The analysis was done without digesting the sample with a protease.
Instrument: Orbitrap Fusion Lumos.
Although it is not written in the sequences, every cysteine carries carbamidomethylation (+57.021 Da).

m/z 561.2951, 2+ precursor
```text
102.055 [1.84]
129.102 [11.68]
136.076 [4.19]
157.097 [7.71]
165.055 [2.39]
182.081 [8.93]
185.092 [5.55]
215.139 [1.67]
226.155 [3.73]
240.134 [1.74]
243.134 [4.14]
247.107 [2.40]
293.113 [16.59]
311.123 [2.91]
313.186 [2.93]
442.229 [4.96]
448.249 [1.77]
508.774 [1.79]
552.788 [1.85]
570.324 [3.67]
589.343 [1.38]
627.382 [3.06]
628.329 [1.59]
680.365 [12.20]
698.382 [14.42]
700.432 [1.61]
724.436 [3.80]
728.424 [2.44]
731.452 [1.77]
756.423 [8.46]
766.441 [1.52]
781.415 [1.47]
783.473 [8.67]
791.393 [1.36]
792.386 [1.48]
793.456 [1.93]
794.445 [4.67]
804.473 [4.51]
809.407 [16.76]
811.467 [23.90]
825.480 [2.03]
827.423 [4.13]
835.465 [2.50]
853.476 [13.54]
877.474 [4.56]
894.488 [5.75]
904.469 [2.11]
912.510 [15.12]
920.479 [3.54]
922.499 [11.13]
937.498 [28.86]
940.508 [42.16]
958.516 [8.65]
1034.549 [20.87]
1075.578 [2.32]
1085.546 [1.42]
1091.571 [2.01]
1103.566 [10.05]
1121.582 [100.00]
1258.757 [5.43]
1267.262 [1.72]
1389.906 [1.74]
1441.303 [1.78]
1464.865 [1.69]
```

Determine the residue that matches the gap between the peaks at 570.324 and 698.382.
That is a gap of 128.058, so it matches glutamine (Q) (residue mass 128.059).

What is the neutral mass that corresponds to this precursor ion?
1120.576 Da, where the mass equals 2 times (m/z − 1.00728).

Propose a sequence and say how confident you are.
SPKEKQLEY, 99%

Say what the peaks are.
1121.582: precursor | 940.508: b8 | 937.498: y7 | 811.467: b7 | 1034.549: y8 | 809.407: y6 | 293.113: y2-H2O | 912.510: a8 | 698.382: b6 | 680.365: y5 | 922.499: b8-H2O | 182.081: y1 | 783.473: a7 | 157.097: a2 | 185.092: b2 | 442.229: b4 | 794.445: b7-NH3 | 136.076: immonium Y | 243.134: int(LE) | 724.436: int(PKEKQL) | 226.155: int(PK) | 570.324: b5 | 920.479: y7-NH3 | 313.186: b3 | 311.123: y2 | 793.456: b7-H2O | 102.055: immonium E | 508.774: y8-H2O++ | 215.139: int(LE-CO) | 791.393: y6-H2O

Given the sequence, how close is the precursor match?
The calculated m/z is 561.2955, so the error is -0.7 ppm.